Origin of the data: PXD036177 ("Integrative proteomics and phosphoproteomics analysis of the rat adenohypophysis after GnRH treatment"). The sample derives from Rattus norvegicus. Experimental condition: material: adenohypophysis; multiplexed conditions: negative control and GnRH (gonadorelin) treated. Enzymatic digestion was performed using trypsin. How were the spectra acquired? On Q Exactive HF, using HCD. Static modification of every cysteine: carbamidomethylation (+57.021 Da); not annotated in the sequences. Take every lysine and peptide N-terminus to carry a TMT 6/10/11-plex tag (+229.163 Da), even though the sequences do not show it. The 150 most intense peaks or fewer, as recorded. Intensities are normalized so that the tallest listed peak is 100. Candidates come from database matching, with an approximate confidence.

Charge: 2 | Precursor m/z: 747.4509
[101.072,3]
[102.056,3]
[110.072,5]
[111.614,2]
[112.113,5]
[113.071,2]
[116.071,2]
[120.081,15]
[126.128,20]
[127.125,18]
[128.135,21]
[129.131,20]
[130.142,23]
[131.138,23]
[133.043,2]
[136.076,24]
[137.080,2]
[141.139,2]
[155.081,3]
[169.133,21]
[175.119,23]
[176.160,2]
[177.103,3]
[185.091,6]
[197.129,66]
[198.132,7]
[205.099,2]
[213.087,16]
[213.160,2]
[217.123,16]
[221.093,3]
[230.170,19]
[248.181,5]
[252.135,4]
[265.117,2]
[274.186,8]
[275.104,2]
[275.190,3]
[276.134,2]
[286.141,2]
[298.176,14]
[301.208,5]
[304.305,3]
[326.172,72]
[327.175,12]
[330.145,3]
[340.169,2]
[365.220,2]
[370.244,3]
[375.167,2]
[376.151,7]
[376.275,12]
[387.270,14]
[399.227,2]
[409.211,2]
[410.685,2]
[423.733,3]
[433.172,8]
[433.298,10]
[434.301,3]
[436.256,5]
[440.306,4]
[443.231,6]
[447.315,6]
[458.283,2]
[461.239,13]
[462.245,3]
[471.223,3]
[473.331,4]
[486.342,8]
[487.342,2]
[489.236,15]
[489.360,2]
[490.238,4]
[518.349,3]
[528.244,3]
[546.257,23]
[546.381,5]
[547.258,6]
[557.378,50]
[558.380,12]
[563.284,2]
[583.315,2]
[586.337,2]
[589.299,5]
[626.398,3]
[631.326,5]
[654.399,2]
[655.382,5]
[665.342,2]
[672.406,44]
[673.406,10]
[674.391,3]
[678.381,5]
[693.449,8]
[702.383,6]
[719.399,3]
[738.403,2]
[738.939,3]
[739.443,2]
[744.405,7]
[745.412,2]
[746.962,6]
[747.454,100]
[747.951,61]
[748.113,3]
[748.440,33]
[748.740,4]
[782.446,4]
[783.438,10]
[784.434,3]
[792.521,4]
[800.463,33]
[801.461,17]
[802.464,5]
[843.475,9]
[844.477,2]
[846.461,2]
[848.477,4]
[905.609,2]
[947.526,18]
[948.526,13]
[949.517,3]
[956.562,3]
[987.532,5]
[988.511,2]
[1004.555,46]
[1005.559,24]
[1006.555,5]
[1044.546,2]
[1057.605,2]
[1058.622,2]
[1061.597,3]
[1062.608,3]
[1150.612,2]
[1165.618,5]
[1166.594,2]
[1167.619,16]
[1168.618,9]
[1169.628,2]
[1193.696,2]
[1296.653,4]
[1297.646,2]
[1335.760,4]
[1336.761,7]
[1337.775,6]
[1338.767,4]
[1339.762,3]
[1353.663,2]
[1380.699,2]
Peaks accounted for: 101.072 imm. Q; 120.081 imm. F; 126.128 tag reporter; 127.125 tag reporter; 128.135 tag reporter; 129.131 tag reporter; 130.142 tag reporter; 131.138 tag reporter; 133.043 imm. C(cam); 230.170 whole tag; 301.208 b1; 376.275 y1; 433.298 y2; 434.301 y2 M+1; 443.231 b2-H2O; 461.239 b2; 462.245 b2 M+1; 546.381 y3; 589.299 b3; 674.391 a4; 693.449 y4; 702.383 b4; 738.939 prec-NH3²⁺; 739.443 prec-NH3²⁺ M+1; 747.454 prec²⁺; 747.951 prec²⁺ M+1; 783.438 b5-H2O; 784.434 b5-H2O M+1; 792.521 y5; 905.609 y6; 1061.597 b7; 1062.608 b7 M+1; 1193.696 y8
Best candidate: ACQLVFIGK (0.90)
PTMs: only the fixed ones | Mass error: +2.1 ppm | Explained intensity: 31% | Backbone bonds with an ion: 8 of 8 | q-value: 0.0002 | Stretches of unproven order: none